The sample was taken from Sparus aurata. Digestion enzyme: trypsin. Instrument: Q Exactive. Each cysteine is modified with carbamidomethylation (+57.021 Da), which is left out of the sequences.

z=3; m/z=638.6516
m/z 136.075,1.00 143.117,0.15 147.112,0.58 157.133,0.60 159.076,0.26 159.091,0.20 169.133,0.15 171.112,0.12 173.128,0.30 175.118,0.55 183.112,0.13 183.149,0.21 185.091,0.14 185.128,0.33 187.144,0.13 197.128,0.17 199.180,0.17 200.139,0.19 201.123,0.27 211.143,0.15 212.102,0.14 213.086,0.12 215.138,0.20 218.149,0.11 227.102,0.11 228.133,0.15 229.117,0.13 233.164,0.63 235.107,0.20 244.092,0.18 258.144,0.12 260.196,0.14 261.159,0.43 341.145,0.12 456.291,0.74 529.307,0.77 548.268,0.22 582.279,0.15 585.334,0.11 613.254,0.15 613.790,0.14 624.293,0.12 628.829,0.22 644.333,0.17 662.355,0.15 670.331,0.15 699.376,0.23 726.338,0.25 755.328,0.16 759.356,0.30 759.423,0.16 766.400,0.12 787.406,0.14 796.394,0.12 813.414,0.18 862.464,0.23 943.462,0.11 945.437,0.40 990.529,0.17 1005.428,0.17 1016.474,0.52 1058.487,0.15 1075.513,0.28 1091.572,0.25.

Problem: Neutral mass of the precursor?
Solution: From (m/z − 1.00728) × 3 we get 1912.933 Da.

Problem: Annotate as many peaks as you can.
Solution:
175.118  y1+ +R
456.291  y4+ +PLA
585.334  y5+ +E
699.376  y6+ +N
813.414  y7+ +N
1075.513  y9+ +DF
185.091  b2+ +SP
613.254  b6+
726.338  b7+ +L
796.394  y7-NH3+
943.462  y8-NH3+
1058.487  y9-NH3+

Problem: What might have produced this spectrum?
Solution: SPNEANLIDFNNEPLAR 0.99

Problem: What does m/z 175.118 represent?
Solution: m/z 175.118 corresponds to y1+, i.e. the last residue (R), charge 1+.

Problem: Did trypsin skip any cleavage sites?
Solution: Count: 0.

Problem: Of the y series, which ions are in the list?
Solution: y1, y4, y5, y6, y7 and y9.